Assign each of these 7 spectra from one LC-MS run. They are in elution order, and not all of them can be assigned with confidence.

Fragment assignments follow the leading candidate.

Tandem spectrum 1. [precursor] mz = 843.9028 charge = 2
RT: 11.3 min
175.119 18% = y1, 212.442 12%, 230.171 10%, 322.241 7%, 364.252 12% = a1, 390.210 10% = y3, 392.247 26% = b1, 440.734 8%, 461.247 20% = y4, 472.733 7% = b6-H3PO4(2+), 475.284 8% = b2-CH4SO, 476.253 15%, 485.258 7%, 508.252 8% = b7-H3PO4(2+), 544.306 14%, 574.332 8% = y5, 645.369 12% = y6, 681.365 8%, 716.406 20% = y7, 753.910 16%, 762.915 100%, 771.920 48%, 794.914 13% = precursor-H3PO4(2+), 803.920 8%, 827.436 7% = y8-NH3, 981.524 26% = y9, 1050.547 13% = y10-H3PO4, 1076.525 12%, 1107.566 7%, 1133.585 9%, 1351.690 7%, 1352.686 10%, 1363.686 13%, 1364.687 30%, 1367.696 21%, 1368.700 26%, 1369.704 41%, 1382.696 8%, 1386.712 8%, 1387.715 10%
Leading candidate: (+304.21)-SM(+15.99)S(+79.97)HQAAIASQR
Chance of being right: 95%

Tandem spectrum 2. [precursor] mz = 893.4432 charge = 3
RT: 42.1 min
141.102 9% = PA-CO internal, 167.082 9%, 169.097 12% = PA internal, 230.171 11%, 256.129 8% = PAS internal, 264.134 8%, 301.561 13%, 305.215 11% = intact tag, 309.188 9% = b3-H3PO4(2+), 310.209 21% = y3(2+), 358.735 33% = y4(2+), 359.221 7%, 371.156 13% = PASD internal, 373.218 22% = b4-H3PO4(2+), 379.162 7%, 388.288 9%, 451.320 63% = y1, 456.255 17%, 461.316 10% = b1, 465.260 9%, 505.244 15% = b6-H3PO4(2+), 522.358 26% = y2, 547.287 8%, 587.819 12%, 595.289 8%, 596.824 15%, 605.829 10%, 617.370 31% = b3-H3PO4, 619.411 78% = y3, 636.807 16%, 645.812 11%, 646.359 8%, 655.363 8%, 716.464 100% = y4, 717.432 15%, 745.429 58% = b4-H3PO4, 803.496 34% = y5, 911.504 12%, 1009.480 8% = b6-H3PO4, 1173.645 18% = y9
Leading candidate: (+304.21)-RSS(+79.97)QPS(+79.97)PTTVPASDSPPAK(+304.21)
Chance of being right: 60%
Competing matches: (+304.21)-RS(+79.97)SQPS(+79.97)PTTVPASDSPPAK(+304.21) (confidence 30%)

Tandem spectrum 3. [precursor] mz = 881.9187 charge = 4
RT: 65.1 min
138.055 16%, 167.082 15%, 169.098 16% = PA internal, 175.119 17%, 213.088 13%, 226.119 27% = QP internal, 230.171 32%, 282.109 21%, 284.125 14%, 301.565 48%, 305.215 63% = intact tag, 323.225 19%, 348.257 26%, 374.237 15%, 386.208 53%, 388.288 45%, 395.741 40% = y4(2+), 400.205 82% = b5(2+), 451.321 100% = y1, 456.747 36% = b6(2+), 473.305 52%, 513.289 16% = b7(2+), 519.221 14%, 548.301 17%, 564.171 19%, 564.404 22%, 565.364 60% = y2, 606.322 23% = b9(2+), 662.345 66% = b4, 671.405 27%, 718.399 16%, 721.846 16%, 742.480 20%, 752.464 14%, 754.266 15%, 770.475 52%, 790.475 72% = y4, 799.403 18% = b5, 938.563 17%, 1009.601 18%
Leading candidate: (+304.21)-NGADHLLADAY(+79.97)SGHDGSPEM(+15.99)QPAPQNK(+304.21)
Chance of being right: 50%
Competing matches: (+304.21)-NGADHLLADAYSGHDGS(+79.97)PEM(+15.99)QPAPQNK(+304.21) (confidence 30%); (+304.21)-NGADHLLADAYS(+79.97)GHDGSPEM(+15.99)QPAPQNK(+304.21) (confidence 10%)

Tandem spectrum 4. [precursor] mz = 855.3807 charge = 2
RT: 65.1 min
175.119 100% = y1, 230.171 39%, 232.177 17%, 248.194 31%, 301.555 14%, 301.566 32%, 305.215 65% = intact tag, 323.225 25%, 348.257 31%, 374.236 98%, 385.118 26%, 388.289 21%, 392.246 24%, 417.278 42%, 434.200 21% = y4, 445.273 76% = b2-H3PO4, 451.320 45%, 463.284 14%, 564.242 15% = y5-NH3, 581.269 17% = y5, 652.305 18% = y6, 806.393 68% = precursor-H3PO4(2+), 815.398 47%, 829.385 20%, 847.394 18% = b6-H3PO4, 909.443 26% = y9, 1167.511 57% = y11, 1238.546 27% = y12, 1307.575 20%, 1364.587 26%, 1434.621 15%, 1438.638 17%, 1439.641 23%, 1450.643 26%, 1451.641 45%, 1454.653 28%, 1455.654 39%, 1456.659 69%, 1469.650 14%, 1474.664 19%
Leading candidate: [+304.2071]-S[+79.9663]APC[+58.0055]GSLAFSGDR
Chance of being right: 90%

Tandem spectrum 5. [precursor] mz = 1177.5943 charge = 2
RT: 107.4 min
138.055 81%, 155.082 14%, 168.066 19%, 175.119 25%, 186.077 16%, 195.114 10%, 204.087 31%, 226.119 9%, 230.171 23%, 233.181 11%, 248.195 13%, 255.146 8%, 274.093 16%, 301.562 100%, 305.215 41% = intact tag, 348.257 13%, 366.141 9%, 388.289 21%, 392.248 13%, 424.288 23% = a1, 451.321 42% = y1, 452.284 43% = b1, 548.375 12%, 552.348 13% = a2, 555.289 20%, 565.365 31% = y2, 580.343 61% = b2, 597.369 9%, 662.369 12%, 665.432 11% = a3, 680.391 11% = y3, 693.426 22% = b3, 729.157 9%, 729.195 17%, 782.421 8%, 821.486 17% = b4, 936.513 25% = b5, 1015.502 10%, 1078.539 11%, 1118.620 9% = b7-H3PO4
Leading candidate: (+304.21)-FQIQDIS(+79.97)VETEDNK(+304.21)
Chance of being right: 65%
Competing matches: (+304.21)-FQIQDISVET(+79.97)EDNK(+304.21) (confidence 30%)

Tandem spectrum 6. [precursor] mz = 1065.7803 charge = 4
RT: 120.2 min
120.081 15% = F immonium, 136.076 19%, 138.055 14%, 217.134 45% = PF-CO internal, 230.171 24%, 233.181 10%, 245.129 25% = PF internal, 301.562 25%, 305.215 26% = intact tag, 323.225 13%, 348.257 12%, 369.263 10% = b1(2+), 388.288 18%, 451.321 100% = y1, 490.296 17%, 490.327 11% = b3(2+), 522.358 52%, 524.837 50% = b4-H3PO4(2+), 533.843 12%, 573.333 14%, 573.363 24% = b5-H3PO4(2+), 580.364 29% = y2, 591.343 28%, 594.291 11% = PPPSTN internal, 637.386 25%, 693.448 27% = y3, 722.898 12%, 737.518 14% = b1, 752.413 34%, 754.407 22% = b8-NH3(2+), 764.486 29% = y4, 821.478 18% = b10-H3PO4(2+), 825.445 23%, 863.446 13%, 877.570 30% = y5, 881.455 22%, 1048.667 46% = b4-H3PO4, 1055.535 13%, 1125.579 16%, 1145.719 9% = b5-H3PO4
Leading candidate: (+304.21)-K(+304.21)LES(+79.97)PPPSTNPFLEDETT(+79.97)PEM(+15.99)EELALEK(+304.21)
Chance of being right: 65%
Competing matches: (+304.21)-K(+304.21)LES(+79.97)PPPSTNPFLEDET(+79.97)TPEM(+15.99)EELALEK(+304.21) (confidence 15%)

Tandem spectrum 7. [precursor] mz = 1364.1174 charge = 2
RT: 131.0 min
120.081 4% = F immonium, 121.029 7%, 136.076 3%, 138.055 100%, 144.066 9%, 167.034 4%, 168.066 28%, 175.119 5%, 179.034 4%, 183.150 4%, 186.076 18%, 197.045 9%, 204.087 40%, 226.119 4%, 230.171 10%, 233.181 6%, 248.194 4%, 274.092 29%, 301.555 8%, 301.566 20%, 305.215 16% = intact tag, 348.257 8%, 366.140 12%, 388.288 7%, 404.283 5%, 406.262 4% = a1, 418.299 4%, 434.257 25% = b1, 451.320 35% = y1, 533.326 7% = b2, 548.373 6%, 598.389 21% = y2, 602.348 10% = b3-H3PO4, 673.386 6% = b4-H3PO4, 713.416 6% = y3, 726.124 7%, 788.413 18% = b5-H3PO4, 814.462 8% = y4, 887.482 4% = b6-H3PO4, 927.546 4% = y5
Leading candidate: (+304.21)-EVS(+79.97)ADVS(+79.97)EEENFLTDFK(+304.21)
Chance of being right: 99%

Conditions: The sample analysed here came from Mus musculus. Experimental condition: material: brain. Proteins were cut into peptides with trypsin. Spectra were acquired by HCD fragmentation; the instrument was Q Exactive HF.